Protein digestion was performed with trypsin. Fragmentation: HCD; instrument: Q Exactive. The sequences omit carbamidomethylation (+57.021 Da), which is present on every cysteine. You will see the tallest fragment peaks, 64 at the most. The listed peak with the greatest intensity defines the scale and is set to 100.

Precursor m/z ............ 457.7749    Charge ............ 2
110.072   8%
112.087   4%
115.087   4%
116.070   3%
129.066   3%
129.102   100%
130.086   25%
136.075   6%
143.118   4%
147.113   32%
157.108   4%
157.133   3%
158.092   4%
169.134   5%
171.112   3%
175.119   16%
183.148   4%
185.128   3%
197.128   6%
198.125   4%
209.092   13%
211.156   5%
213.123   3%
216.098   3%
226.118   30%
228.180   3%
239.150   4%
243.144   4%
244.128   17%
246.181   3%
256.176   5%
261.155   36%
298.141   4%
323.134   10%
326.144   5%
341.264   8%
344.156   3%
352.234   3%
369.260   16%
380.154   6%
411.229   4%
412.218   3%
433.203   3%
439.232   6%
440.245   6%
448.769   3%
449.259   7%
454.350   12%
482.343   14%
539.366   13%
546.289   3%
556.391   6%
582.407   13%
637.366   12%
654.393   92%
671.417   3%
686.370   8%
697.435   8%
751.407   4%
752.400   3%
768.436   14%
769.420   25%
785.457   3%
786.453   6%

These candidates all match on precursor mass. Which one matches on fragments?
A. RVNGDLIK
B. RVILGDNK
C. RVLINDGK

RVILGDNK, labeled B.

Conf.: almost certain
Ions assigned:
112.087: immonium R-NH3
129.102: y1-H2O
130.086: y1-NH3
143.118: internal-LG-CO
147.113: y1
171.112: internal-LG
228.180: a2
239.150: b2-NH3
243.144: y2-H2O
244.128: y2-NH3
256.176: b2
261.155: y2
341.264: a3
352.234: b3-NH3
369.260: b3
433.203: y4
448.769: prec-H2O++
449.259: prec-NH3++
454.350: a4
482.343: b4
539.366: b5
546.289: y5
637.366: b6-NH3
654.393: b6
751.407: b7-NH3
768.436: b7